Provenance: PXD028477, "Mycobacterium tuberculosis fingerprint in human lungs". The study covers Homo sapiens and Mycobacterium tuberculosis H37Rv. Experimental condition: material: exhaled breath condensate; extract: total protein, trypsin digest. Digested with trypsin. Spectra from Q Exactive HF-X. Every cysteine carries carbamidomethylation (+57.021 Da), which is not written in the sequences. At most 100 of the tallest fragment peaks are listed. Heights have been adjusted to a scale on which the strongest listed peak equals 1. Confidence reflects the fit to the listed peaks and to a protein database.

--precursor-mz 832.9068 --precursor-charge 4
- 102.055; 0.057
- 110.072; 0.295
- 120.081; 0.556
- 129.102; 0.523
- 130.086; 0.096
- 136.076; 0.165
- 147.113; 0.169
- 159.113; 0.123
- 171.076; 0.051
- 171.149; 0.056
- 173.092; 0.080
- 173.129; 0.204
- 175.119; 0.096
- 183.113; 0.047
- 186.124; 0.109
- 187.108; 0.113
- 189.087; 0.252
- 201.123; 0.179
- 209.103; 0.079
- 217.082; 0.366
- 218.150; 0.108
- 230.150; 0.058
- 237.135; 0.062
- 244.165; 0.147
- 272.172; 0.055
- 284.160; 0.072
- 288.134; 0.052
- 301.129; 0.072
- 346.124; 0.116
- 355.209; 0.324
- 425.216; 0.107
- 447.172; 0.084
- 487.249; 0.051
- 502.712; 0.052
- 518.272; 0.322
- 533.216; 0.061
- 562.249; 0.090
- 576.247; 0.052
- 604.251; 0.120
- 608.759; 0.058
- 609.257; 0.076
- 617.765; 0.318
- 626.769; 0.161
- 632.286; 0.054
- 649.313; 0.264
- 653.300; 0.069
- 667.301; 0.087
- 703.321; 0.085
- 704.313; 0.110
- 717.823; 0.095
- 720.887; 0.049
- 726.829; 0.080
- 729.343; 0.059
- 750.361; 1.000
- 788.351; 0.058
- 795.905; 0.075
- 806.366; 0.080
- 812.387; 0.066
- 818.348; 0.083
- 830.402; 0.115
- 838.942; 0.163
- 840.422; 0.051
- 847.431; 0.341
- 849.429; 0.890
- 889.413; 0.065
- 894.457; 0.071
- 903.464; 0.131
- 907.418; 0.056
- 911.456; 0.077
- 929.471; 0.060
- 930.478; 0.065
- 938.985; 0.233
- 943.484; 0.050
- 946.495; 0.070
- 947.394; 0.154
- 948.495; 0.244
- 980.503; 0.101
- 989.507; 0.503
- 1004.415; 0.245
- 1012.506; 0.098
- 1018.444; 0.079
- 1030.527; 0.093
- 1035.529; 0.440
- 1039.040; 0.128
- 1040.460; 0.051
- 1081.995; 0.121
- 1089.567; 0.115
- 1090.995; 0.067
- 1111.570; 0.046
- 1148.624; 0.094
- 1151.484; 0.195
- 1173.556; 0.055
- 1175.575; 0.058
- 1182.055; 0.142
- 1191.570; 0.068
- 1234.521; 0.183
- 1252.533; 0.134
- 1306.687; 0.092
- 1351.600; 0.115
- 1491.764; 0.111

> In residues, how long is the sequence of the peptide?
It has 31 residues.

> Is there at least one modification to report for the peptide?
Negative.

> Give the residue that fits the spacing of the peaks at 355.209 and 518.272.
Measured gap 163.063 versus residue mass 163.063: a match to tyrosine (Y).

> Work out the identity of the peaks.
[(102.06, "imm E"), (110.07, "imm H"), (120.08, "imm F"), (129.10, "y1-H2O"), (130.09, "y1-NH3"), (136.08, "imm Y"), (147.11, "y1"), (159.11, "int SV-CO"), (173.09, "int TA"), (186.12, "int GK"), (187.11, "int SV"), (189.09, "a2"), (201.12, "y2-NH3"), (209.10, "int HA"), (217.08, "b2"), (218.15, "y2"), (230.15, "int TK"), (288.13, "b5++"), (301.13, "int YH"), (346.12, "b3"), (355.21, "y3"), (425.22, "y7++"), (447.17, "b4"), (502.71, "b9++"), (518.27, "y4"), (533.22, "int TMYH"), (576.25, "b10++"), (617.77, "b11-H2O++"), (626.77, "b11++"), (649.31, "y5"), (667.30, "b12-H2O++"), (704.31, "b6"), (717.82, "b13-H2O++"), (726.83, "b13++"), (750.36, "y6"), (818.35, "b7"), (838.94, "y16++"), (849.43, "y7"), (894.46, "y17-H2O++"), (903.46, "y17++"), (930.48, "y8-H2O"), (938.99, "y18++"), (947.39, "b8"), (948.50, "y8"), (980.50, "y19-H2O++"), (989.51, "y19++"), (1004.42, "b9"), (1030.53, "y20-NH3++"), (1035.53, "y9"), (1039.04, "y20++"), (1082.00, "b21-H2O++"), (1089.57, "y21++"), (1091.00, "b21++"), (1151.48, "b10"), (1182.06, "b23-H2O++"), (1234.52, "b11-H2O"), (1252.53, "b11"), (1306.69, "y12"), (1351.60, "b12"), (1491.76, "y14")]

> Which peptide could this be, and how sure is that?
* SEETKENEGFTVTAEGKGQGTLSVVTMYHAK | 99%